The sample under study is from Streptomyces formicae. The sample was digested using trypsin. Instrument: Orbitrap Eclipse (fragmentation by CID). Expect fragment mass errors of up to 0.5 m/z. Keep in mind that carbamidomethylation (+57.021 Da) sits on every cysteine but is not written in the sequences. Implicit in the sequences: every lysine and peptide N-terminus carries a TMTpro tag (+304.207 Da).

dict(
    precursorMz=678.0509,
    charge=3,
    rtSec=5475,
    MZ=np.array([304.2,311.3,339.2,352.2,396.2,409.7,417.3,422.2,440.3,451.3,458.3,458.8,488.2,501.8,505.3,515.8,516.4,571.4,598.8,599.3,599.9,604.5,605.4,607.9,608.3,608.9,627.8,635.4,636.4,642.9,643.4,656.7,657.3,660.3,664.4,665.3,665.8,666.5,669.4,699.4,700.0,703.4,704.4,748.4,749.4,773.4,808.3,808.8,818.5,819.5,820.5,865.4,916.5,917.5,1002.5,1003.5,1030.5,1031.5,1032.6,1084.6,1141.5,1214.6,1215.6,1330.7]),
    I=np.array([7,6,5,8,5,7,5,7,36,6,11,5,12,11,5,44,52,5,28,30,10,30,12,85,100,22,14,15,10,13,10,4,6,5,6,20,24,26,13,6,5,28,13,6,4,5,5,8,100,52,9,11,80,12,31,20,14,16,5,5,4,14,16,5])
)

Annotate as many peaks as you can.
304.2 y2, 417.3 y3, 488.2 y4, 635.4 y5, 748.4 y6, 819.5 y7, 1030.5 y9, 515.8 y9^2, 1214.6 y11, 665.8 y12^2, 505.3 b2, 604.5 b3, 703.4 b4, 818.5 b5, 1002.5 b7, 501.8 b7^2, 642.9 b10^2, 699.4 b11^2, 865.4 b14^2, 458.3 y8-H2O^2 or b6^2, 605.4 b3 M+1, 704.4 b4 M+1, 820.5 y7 M+1, 1003.5 b7 M+1

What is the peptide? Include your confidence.
VTVVDPSPNALFALER [0.99]

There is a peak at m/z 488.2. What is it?
m/z 488.2 is labelled y4, which refers to the last 4 residues (ALER), charge 1+.

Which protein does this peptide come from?
Methyltransferase (J4032_26750, A0ABY3WPL1), residues 112 to 127 (not unique: other genes encoding it, 1).